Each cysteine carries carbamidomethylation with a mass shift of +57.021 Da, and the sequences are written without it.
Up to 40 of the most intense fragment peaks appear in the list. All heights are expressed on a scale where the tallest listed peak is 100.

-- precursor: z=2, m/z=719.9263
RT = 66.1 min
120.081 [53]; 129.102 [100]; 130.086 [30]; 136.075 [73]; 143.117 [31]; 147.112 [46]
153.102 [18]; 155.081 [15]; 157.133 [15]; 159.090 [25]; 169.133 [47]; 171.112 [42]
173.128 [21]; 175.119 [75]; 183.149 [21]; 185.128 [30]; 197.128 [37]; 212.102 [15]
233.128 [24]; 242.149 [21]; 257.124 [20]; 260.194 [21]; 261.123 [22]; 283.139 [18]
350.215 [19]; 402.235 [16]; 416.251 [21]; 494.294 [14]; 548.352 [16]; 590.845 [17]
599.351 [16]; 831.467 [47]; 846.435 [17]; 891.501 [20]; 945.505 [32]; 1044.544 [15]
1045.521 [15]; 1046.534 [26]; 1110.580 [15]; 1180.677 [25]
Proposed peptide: AVAPLRPGELLFR, very strong
PTMs: none
Bonds covered: 6 of 12
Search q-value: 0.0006
Protein's organism: Mus musculus
Neutral mass: 1437.838 Da
Fragment annotation:
175.119	y1
120.081	imm(F)
831.467	y7
171.112	b2
143.117	a2
1180.677	y10-NH3
242.149	b3
891.501	b9
153.102	b2-H2O
590.845	y10-NH3++
599.351	y10++
548.352	y4
494.294	y8++

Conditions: Sample from Mus musculus. Sample conditions: material: male germ cells; fraction: fraction 5. Proteins were proteolysed with trypsin. Fragment spectra were generated by HCD and measured on Q Exactive HF.